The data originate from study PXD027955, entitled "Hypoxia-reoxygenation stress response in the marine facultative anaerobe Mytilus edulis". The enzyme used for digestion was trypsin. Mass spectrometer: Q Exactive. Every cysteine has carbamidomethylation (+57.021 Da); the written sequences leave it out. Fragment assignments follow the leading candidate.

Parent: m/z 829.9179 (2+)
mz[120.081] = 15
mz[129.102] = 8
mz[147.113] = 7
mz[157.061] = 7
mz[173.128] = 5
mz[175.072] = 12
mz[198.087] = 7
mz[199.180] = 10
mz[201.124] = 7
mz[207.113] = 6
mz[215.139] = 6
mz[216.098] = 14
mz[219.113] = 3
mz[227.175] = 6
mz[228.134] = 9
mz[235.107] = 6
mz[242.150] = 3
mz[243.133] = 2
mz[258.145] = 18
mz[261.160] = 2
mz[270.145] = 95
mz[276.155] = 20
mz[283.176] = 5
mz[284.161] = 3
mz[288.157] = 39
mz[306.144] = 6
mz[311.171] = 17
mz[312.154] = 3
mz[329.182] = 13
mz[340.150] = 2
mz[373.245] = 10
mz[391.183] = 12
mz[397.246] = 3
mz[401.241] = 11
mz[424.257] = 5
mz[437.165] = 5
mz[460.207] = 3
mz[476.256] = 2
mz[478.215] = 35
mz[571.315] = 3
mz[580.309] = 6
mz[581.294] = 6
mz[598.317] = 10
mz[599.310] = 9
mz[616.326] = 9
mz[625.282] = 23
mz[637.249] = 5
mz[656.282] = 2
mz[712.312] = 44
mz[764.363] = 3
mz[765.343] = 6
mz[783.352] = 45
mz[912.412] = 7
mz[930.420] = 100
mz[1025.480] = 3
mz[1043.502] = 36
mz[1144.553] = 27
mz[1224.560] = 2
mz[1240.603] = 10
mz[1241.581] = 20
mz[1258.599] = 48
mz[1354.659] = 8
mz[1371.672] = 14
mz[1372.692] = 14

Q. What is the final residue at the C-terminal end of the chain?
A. K, lysine.

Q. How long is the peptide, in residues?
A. Length: 15 residues.

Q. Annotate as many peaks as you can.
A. 120.081 (imm. F), 129.102 (y1-H2O+), 147.113 (y1+), 157.061 (b2-H2O+), 173.128 (int(SL-CO)), 175.072 (b2+), 198.087 (int(NT-H2O)), 199.180 (int(LL-CO)), 201.124 (int(SL)), 207.113 (int(SF-CO)), 215.139 (int(TI)), 216.098 (int(NT)), 219.113 (int(FA)), 227.175 (int(LL)), 228.134 (int(LN)), 235.107 (int(SF)), 258.145 (y2-H2O+), 261.160 (int(IF)), 270.145 (b3-H2O+), 276.155 (y2+), 288.157 (b3+), 306.144 (int(FAS)), 311.171 (int(LNT-H2O)), 329.182 (int(LNT)), 373.245 (a4+), 391.183 (y3+), 401.241 (b4+), 437.165 (int(SFSD)), 460.207 (y4-H2O+), 478.215 (y4+), 598.317 (b6-H2O+), 599.310 (b6-NH3+), 616.326 (b6+), 625.282 (y5+), 712.312 (y6+), 765.343 (y7-H2O+), 783.352 (y7+), 912.412 (y8-H2O+), 930.420 (y8+), 1043.502 (y9+), 1144.553 (y10+), 1241.581 (y11-NH3+), 1258.599 (y11+), 1354.659 (y12-NH3+), 1371.672 (y12+)

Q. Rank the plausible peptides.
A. {"SSLLNTIFASFSDEK": "confident"}